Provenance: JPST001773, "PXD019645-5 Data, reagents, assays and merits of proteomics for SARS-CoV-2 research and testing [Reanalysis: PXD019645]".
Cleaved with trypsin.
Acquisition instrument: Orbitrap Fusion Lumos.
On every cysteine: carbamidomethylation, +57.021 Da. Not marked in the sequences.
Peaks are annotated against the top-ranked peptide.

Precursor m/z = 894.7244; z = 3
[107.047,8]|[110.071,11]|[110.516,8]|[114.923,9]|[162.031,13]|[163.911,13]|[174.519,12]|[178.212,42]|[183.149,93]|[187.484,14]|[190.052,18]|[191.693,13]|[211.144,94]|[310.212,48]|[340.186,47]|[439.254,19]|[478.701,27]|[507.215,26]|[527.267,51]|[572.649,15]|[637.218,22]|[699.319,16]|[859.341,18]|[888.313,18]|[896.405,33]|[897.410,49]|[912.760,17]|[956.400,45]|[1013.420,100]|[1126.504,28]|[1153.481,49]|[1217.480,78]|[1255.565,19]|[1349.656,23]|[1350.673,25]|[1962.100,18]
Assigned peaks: {"immonium H": 110.071, "internal PL-CO": 183.149, "b1": 190.052, "internal PL": 211.144, "internal PLE": 340.186, "y9++": 478.701, "y10++": 507.215, "y5": 527.267, "y7": 699.319, "y8": 859.341, "b7": 888.313, "y9": 956.400, "y10": 1013.420, "y11": 1126.504, "b10-CH4SO": 1153.481, "b10": 1217.480, "y12": 1255.565}
Leading candidate: [Acetyl]-M[Oxidation]DSLDHMLTDPLELGPCGDGHGTR
Assignment confidence: uncertain, 60%
Runners-up: [Acetyl]-MDSLDHM[Oxidation]LTDPLELGPCGDGHGTR (outside chance, 30%)
Localization is not certain.